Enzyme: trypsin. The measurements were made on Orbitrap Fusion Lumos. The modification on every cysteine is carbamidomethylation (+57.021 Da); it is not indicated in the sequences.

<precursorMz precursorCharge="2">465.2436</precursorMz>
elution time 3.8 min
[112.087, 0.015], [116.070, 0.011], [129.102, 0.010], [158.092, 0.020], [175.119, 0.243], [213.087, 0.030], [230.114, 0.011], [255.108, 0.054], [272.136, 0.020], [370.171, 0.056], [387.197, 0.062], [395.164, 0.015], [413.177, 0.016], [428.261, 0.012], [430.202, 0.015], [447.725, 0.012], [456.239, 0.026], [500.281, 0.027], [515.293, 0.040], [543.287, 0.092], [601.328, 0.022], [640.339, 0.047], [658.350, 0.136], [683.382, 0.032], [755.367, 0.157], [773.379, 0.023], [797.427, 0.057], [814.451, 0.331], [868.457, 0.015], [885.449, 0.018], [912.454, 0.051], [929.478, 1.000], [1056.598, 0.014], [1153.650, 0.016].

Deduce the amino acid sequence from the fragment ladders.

The precursor at m/z 465.2436, charge 2+, has a neutral mass of 928.473 Da.

For the y series, read from the C-terminus and start from water plus a proton (19.018):
y1 175.119: +156.101 = R
y3 387.197: +212.078 = a gap that fits D + P (order open)
y4 500.281: +113.084 = L/I
y5 601.328: +101.047 = T
y6 658.350: +57.022 = G
y7 814.451: +156.101 = R
Spacing between the final y ion and MH+: 115.03 = D

b ladder (N-terminus first), start = proton (1.007):
b2 272.136: +271.129 = a gap that fits D + R (order open)
b4 430.202: +158.066 = a gap that fits A + S, or G + T (order open)
b5 543.287: +113.085 = L/I
b6 640.339: +97.052 = P
b7 755.367: +115.028 = D
Mass difference, last b ion to MH+ minus H2O: 156.10 = R

This spectrum was matched to DRGTLPDR, which has a computed mass of 928.473 Da. Telling L from I takes more than these masses.

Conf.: 99%
Fragment ions: 929.478: precursor; 814.451: y7; 175.119: y1; 755.367: b7; 658.350: y6; 543.287: b5; 387.197: y3; 797.427: y7-NH3; 370.171: y3-NH3; 255.108: b2-NH3; 640.339: b6; 515.293: a5; 213.087: internal PD; 500.281: y4; 456.239: precursor-H2O(2+); 601.328: y5; 272.136: b2; 158.092: y1-NH3; 413.177: b4-NH3; 430.202: b4; 112.087: Imm-R-NH3; 428.261: internal RGTL